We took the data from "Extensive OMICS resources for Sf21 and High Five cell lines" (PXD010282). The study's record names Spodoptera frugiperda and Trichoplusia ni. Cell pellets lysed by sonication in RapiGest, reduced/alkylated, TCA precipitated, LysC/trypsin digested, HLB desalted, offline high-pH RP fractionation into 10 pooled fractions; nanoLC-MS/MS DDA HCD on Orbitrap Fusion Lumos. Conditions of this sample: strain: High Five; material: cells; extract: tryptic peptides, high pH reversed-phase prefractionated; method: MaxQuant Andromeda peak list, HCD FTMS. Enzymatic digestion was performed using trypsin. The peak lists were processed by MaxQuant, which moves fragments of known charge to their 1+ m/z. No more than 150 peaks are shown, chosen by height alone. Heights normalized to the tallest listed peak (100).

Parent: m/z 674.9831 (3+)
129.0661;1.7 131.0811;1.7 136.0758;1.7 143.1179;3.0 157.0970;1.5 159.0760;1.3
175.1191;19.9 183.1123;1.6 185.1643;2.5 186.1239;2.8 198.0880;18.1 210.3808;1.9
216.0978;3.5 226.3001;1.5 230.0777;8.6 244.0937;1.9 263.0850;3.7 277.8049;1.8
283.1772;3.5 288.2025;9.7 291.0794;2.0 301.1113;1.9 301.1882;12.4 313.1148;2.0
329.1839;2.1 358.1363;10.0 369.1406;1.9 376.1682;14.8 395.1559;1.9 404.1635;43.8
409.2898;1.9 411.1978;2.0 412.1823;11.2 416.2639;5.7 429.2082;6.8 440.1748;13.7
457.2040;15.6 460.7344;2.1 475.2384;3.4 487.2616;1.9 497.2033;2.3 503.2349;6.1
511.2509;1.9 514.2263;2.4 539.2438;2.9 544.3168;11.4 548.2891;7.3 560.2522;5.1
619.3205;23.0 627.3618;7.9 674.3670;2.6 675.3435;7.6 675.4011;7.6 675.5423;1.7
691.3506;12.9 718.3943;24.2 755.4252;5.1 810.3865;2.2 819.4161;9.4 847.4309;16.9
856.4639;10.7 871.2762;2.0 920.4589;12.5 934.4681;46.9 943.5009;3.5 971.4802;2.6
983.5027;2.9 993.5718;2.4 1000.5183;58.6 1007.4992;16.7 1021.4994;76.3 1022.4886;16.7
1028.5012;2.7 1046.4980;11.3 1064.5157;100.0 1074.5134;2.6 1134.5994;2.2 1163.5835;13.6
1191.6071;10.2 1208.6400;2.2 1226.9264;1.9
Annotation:
  175.1191 y1
  288.2025 y2
  416.2639 y3
  544.3168 y4
  691.3506 y5
  819.4161 y6
  920.4589 y7
  460.7344 y7^2
  1007.4992 y8
  1064.5157 y9
  1163.5835 y10
  810.3865 y15^2
  291.0794 b2
  404.1635 b3
  503.2349 b4
  560.2522 b5
  856.4639 y7-CH4SO
  943.5009 y8-CH4SO
  1000.5183 y9-CH4SO
  1046.4980 y9-H2O
  263.0850 a2
  376.1682 a3
  475.2384 a4
  244.0937 int(GAD)
  301.1113 int(ADN)
  358.1363 int(GADN)
Putative peptide: C(+39.99)FIVGADNVGSTQM(+15.99)QQIR, likely
Measured neutral mass: 2021.927 Da